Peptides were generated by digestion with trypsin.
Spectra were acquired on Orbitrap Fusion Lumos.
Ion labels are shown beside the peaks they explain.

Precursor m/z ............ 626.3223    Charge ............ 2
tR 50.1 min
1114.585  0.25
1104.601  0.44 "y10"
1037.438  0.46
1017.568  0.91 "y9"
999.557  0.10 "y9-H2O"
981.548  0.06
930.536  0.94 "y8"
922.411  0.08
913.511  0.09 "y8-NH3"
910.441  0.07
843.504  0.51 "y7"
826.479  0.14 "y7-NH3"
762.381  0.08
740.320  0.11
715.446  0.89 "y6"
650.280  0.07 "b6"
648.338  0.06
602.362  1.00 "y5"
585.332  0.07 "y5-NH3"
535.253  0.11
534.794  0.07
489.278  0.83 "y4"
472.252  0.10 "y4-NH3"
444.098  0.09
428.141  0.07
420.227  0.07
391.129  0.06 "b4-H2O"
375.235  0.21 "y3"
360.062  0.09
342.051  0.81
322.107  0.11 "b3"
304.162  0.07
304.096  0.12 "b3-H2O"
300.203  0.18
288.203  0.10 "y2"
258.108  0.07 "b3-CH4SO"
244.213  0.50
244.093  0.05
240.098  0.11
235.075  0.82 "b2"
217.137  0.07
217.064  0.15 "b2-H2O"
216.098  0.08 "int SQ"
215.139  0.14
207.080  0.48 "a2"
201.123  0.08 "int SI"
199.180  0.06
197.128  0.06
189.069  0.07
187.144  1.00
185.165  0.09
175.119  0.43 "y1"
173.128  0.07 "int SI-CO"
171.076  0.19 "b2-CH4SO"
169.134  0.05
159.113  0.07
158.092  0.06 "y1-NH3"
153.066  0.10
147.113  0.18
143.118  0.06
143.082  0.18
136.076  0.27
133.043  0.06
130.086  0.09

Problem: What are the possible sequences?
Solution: M(+15.99)SSSQLINSIR
Certainty: secure